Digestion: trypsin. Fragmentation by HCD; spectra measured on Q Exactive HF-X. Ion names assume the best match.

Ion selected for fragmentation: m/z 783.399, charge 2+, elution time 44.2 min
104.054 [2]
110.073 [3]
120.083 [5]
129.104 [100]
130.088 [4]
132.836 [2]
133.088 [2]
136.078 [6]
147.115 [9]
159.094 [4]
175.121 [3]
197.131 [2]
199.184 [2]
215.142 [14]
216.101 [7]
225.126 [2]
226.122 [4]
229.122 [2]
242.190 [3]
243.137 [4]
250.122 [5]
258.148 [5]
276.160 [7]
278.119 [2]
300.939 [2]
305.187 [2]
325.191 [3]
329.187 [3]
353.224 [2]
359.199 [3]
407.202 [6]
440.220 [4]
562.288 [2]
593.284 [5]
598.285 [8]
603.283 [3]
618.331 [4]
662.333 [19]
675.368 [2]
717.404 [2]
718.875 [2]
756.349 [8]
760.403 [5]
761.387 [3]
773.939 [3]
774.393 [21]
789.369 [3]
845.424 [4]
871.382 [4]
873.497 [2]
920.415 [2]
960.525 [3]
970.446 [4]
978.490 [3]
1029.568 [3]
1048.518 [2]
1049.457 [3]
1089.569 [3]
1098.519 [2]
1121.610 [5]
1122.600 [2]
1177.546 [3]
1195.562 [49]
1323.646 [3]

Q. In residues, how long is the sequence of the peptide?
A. The peptide is 12 residues long.

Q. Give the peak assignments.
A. 104.05 (immonium M); 129.10 (y1-H2O); 130.09 (y1-NH3); 136.08 (immonium Y); 147.12 (y1); 159.09 (immonium W); 215.14 (a2); 225.13 (b2-H2O); 226.12 (PQ internal); 242.19 (IK internal); 243.14 (b2); 258.15 (y2-H2O); 276.16 (y2); 325.19 (PQV internal); 353.22 (b3-H2O); 407.20 (y3); 440.22 (PQVD internal); 593.28 (y4); 598.29 (y9^2+); 603.28 (PQVDY internal); 662.33 (y10^2+); 718.88 (y11^2+); 756.35 (y5); 774.39 (p-H2O^2+); 789.37 (PQVDYW internal); 871.38 (y6); 970.45 (y7); 1177.55 (y9-H2O); 1195.56 (y9)

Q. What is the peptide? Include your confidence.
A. EIKPQVDYWMEK
Chance of being right: 0.99